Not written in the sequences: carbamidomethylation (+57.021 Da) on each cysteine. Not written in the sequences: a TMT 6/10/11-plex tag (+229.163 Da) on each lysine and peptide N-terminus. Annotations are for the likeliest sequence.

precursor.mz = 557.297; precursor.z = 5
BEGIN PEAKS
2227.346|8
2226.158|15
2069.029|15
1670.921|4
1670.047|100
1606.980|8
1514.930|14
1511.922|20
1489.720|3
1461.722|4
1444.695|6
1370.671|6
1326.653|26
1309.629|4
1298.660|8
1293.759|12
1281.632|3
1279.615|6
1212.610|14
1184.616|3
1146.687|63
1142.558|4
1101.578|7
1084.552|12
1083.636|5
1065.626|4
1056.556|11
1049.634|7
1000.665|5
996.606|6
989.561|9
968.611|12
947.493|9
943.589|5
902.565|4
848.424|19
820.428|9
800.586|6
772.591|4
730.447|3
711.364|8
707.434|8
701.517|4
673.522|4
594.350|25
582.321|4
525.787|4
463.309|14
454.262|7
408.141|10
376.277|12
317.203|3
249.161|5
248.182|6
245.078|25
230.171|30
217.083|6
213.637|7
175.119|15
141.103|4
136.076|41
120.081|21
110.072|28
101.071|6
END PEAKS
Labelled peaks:
y1+ +R: 175.119
y5+: 902.565
y6+ +F: 1049.634
y7+ +P: 1146.687
y8+ +F: 1293.759
b1+ +S: 317.203
b2+ +H: 454.262
b3+ +Q: 582.321
b4+ +E: 711.364
b5+ +H: 848.424
b6+ +V: 947.493
b7+ +H: 1084.552
b8+ +Q: 1212.610
b9+ +N: 1326.653
b10+ +Y: 1489.720
b9-NH3+: 1309.629
a5+: 820.428
a7+: 1056.556
a8+: 1184.616
a9+: 1298.660
a10+: 1461.722
internal PFKQ: 730.447
imm Q: 101.071
imm H: 110.072
imm F: 120.081
imm Y: 136.076
intact tag: 230.171
Match: SHQEHVHQNYFPFKQLER
Confidence in the match: 99%
Also possible: none
Theoretical neutral mass: 2781.4505 Da
Share of listed intensity explained: 48%
Backbone bonds with an ion: 14 of 17
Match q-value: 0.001
Taxon: Homo sapiens
Precursor neutral mass: 2781.449 Da
Order taken from the database: K14-E17

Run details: Species: Homo sapiens. Sample details: strain: iPSC line with NKX2-1 GFP and SFTPC tdTomato reporters; material: iPSC-derived alveolar epithelial type 2 cells; genotype: doxycycline-inducible KRAS G12D in AAVS1; extract: whole proteome; tmt mix: doxycycline vs vehicle. Digestion was done with trypsin. Instrument = Q Exactive HF-X. The software merged each recognised isotope cluster into one peak at charge 1.